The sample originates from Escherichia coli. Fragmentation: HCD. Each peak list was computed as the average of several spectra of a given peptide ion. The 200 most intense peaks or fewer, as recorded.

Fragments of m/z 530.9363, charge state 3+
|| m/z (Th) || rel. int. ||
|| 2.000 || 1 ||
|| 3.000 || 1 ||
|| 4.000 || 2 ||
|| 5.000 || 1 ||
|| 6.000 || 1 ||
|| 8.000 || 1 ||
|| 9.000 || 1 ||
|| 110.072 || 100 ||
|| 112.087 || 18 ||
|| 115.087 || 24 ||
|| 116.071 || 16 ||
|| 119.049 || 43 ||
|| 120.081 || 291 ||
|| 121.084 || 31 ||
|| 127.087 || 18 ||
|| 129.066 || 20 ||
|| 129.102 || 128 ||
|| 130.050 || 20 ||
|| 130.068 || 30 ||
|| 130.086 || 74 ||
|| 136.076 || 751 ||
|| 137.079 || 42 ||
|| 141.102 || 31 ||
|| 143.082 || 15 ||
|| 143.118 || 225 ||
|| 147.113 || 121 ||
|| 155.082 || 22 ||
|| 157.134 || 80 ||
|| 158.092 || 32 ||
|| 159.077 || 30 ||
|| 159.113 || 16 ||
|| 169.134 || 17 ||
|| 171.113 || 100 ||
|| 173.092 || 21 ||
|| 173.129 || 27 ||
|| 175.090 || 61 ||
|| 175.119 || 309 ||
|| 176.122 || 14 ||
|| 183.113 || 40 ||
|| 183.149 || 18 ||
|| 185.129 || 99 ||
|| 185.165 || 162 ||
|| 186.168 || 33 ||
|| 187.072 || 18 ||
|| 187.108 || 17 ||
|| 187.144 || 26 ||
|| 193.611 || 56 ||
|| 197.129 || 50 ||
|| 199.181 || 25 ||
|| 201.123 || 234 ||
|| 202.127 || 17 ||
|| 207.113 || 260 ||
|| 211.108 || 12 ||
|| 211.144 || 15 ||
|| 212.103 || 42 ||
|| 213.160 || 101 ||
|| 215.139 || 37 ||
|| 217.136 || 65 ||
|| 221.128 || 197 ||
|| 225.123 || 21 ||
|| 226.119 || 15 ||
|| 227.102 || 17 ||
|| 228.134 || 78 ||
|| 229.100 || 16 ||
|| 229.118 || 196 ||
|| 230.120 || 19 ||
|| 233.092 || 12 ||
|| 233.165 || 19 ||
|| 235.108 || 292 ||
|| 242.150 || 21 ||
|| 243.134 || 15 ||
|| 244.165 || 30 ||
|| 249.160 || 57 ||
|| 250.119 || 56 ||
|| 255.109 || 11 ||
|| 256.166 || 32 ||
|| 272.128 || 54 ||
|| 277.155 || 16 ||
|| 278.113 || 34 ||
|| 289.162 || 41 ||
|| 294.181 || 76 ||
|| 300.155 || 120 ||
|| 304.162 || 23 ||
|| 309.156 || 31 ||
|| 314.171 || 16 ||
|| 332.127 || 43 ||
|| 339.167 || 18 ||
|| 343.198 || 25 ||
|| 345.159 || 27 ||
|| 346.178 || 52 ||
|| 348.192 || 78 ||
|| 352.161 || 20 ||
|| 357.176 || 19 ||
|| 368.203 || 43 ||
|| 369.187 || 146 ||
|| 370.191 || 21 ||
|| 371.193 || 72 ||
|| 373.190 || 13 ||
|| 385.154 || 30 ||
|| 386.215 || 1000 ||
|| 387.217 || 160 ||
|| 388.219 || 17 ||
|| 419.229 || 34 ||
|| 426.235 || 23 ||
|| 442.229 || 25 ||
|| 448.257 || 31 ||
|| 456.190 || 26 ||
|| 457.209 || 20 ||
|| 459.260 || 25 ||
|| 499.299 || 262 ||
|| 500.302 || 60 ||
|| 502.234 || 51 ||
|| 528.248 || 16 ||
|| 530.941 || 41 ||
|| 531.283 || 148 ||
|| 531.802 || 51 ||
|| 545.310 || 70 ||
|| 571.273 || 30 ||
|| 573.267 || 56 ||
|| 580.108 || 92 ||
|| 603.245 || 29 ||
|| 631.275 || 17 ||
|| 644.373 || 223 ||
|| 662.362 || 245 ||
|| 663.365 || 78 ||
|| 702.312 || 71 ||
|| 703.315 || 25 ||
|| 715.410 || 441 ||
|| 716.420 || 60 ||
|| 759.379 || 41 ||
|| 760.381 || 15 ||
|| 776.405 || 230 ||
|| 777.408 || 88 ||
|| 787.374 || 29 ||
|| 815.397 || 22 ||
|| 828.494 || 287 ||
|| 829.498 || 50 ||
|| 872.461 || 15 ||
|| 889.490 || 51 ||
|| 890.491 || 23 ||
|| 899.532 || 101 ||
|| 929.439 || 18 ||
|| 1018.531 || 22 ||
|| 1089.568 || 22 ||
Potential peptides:
1) VEAAMAELNYIPNR, 0.99
Molecular formula: C69H111N19O22S
Calculated monoisotopic mass: 1589.7872 Da
Residues whose order the peaks leave open: V1-E2
Peak identities: [(112.087, "immonium R-NH3"), (115.087, "int(AA-CO)"), (136.076, "immonium Y"), (137.079, "immonium Y M+1"), (143.082, "int(AA)"), (158.092, "y1-NH3+"), (175.119, "y1+"), (176.122, "y1+ M+1"), (183.149, "int(IP-CO)"), (193.611, "y3++"), (201.123, "a2+"), (202.127, "a2+ M+1"), (211.108, "b2-H2O+"), (211.144, "int(IP)"), (212.103, "int(PN)"), (215.139, "int(EL-CO)"), (225.123, "int(EL-H2O)"), (228.134, "int(LN)"), (229.118, "b2+"), (230.120, "b2+ M+1"), (243.134, "int(EL)"), (249.160, "int(YI-CO)"), (250.119, "int(NY-CO)"), (272.128, "int(EAA)"), (277.155, "int(YI)"), (278.113, "int(NY)"), (289.162, "y2+"), (300.155, "b3+"), (314.171, "int(AEL)"), (332.127, "int(MAE)"), (339.167, "int(ELN-H2O)"), (343.198, "a4+"), (345.159, "int(AAMA)"), (357.176, "int(ELN)"), (368.203, "y3-H2O+"), (369.187, "y3-NH3+"), (370.191, "y3-NH3+ M+1"), (371.193, "b4+"), (386.215, "y3+"), (387.217, "y3+ M+1"), (388.219, "y3+ M+2"), (499.299, "y4+"), (500.302, "y4+ M+1"), (502.234, "b5+"), (530.941, "parent+++"), (573.267, "b6+"), (662.362, "y5+"), (663.365, "y5+ M+1"), (702.312, "b7+"), (703.315, "b7+ M+1"), (759.379, "y6-NH3+"), (760.381, "y6-NH3+ M+1"), (776.405, "y6+"), (777.408, "y6+ M+1"), (815.397, "b8+"), (872.461, "y7-NH3+"), (889.490, "y7+"), (890.491, "y7+ M+1"), (929.439, "b9+"), (1018.531, "y8+"), (1089.568, "y9+")]